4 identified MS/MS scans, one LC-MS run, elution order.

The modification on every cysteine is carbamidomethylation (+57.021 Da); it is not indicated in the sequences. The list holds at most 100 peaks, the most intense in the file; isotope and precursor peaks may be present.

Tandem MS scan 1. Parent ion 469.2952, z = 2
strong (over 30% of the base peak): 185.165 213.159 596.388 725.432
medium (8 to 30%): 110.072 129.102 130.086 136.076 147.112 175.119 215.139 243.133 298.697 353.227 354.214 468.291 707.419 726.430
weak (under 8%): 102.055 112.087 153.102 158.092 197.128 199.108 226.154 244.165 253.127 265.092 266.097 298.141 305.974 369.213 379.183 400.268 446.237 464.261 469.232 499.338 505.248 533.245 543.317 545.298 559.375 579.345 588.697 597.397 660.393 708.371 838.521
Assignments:
ion	m/z
y5	596.388
a2	185.165
y6	725.432
b2	213.159
y1-H2O	129.102
y6-H2O 2+	354.214
y1-NH3	130.086
y6-H2O	707.419
y1	147.112
y5 2+	298.697
int PVR	353.227
int LE	243.133
y6 isotope	726.430
int LE-CO	215.139
y7	838.521
y2	244.165
E immonium	102.055
y3	400.268
y4	499.338
y2-H2O	226.154
int PV	197.128
R-NH3 immonium	112.087
ID: VLEPVRPK, probability 0.99

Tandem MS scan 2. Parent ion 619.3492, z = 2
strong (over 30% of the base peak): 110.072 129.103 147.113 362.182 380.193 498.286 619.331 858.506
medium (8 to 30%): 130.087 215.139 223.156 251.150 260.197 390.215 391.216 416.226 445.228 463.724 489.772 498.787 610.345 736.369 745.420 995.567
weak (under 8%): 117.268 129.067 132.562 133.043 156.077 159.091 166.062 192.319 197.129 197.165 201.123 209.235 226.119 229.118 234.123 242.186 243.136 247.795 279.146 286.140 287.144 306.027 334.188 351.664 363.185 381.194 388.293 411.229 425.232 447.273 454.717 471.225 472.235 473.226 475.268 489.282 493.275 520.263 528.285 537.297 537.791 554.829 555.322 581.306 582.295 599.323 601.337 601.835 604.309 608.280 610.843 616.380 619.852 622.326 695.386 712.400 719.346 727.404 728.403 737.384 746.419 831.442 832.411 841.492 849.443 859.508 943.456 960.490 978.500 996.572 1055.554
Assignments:
ion	m/z
y1-H2O	129.103
H immonium	110.072
y8 2+	498.286
b3	380.193
b3-H2O	362.182
y7	858.506
y1	147.113
a2	215.139
y6	745.420
precursor-H2O 2+	610.345
y2	260.197
int IH	251.150
y1-NH3	130.087
y8 2+ isotope	498.787
y8	995.567
b6	736.369
int IH-CO	223.156
y8-NH3 2+	489.772
y5	616.380
y7 isotope	859.508
b5-H2O	604.309
precursor-H2O 2+ isotope	610.843
b8	978.500
b9-H2O 2+	537.297
b8-H2O	960.490
b4	493.275
y2-H2O	242.186
y6 isotope	746.419
b5	622.326
b4-H2O	475.268
y8-H2O 2+	489.282
b2	243.136
y9 2+	554.829
y6-H2O	727.404
b3 isotope	381.194
y8 isotope	996.572
y3	388.293
b3-H2O isotope	363.185
ID: EIHLENNKLK, probability 0.99

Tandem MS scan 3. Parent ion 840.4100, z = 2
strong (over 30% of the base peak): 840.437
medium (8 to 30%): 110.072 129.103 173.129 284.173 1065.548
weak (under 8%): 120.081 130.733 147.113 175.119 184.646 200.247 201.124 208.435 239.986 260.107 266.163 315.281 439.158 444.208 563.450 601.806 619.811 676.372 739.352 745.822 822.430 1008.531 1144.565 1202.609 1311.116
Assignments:
ion	m/z
y11	1065.548
H immonium	110.072
b2	260.107
y1	175.119
y6	676.372
y10	1008.531
F immonium	120.081
y12	1202.609
y12 2+	601.806
ID: VCFAHGGGAFPFTVGR, probability 0.90

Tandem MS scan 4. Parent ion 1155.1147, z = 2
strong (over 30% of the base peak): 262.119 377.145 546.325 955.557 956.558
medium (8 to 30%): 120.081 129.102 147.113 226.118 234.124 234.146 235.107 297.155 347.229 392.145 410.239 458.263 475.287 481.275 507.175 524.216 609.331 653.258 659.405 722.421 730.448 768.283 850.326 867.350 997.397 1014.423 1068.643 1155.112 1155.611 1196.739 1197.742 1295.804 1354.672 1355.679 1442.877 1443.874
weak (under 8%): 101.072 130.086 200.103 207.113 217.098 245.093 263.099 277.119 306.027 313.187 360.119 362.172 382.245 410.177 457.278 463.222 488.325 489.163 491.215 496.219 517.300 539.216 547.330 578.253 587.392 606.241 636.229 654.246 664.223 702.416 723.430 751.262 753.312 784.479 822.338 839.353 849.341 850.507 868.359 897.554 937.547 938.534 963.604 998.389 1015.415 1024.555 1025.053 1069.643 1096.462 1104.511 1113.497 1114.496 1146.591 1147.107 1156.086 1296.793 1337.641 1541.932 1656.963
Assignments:
ion	m/z
y9	955.557
b2	262.119
y5	546.325
b3	377.145
y9 isotope	956.558
y11	1196.739
a2	234.124
precursor 2+ isotope	1155.611
F immonium	120.081
y10	1068.643
y13	1442.877
b11	1354.672
y1-H2O	129.102
y3	347.229
int IPQA	410.239
b6	768.283
b7	867.350
y2	234.146
int PQA	297.155
y4	475.287
precursor 2+	1155.112
int DFED	507.175
int PQAIAQ	609.331
int DFE	392.145
y12	1295.804
b11 isotope	1355.679
y11 isotope	1197.742
b4	524.216
y1	147.113
b8	1014.423
y13 isotope	1443.874
int PQ	226.118
y7	730.448
y4-NH3	458.263
int PQAIA	481.275
y6	659.405
b5	653.258
b7-NH3	850.326
b8-NH3	997.397
int QAI	313.187
y10 isotope	1069.643
int QA	200.103
b9	1113.497
int FE	277.119
b6-NH3	751.262
b2-NH3	245.093
y5 isotope	547.330
int FEDV	491.215
Q immonium	101.072
b3-NH3	360.119
b7 isotope	868.359
int DVF	362.172
b11-NH3	1337.641
b9-NH3	1096.462
y9-H2O	937.547
y14	1541.932
a7	839.353
b7-H2O	849.341
a4	496.219
y1-NH3	130.086
precursor-NH3 2+	1146.591
y15	1656.963
y4-H2O	457.278
b5-NH3	636.229
y18 2+ isotope	1025.053
y18 2+	1024.555
b9 isotope	1114.496
y9-NH3	938.534
int FVKI	488.325
int FDFE	539.216
ID: NFDFEDVFVKIPQAIAQLSK, probability 0.99

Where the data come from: The sample was taken from Homo sapiens. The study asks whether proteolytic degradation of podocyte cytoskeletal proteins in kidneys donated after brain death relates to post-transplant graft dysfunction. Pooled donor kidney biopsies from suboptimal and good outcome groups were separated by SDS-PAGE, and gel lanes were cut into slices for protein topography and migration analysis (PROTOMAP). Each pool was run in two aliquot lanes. Sample details: run type: fraction series; material: kidney cortex biopsy, pooled; fraction: gel slice 16. Peptides were generated by digestion with trypsin. The experiment used Q Exactive HF as its mass spectrometer.